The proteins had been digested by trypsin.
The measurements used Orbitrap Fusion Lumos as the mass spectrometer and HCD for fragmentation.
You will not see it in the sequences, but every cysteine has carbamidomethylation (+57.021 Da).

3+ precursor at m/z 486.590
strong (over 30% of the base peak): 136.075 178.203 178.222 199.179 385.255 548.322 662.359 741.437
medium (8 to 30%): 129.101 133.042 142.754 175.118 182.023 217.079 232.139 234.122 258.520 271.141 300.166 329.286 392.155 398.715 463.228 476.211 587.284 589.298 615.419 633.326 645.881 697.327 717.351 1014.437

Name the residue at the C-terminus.
The residue is arginine (R).

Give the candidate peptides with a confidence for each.
GK[+114.0429]YYAVNYPLR
Estimated probability: 0.99
Alternative assignments: none close

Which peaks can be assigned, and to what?
175.118 (y1); 385.255 (y3); 548.322 (y4); 662.359 (y5); 300.166 (b2); 463.228 (b3); 697.327 (b5); 136.075 (Y immonium)

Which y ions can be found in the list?
y1, y3, y4 and y5.

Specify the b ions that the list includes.
b2, b3 and b5.